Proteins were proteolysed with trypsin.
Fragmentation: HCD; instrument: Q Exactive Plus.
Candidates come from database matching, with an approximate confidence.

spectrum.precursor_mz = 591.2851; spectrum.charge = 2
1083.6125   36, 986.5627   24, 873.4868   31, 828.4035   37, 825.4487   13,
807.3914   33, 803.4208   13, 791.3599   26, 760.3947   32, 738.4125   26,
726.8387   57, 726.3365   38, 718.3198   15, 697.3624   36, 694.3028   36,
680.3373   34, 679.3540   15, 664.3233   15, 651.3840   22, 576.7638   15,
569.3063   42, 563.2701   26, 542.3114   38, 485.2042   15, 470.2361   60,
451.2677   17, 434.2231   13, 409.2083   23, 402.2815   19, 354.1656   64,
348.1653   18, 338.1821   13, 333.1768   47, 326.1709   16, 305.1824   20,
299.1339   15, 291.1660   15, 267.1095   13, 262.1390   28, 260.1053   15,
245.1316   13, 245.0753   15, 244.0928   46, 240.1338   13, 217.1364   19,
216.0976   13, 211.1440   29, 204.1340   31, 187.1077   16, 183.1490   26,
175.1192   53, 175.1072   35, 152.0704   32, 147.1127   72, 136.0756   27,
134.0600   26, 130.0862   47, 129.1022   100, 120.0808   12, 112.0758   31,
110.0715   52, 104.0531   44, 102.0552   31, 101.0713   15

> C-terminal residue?
The residue is lysine (K).

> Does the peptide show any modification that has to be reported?
Modified: yes (cyclisation to pyroglutamate on the N-terminus).

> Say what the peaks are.
147.1127 (y1), 333.1768 (y3), 470.2361 (y4), 569.3063 (y5), 697.3624 (y6), 828.4035 (y7), 354.1656 (b3), 485.2042 (b4), 129.1022 (y1-18), 130.0862 (y1-17), 679.3540 (y6-18), 680.3373 (y6-17), 326.1709 (a3), 101.0713 (imm(Q)), 102.0552 (imm(E)), 104.0531 (imm(M)), 110.0715 (imm(H))

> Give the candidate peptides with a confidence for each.
[Gln->pyro-Glu]-QELMQVHGEK
Conf.: very strong, 99%

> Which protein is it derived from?
Golgin subfamily A member 3 (GOLGA3, Q08378), residues 885 to 894.

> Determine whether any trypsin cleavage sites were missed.
No, none.

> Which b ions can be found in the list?
b3 and b4.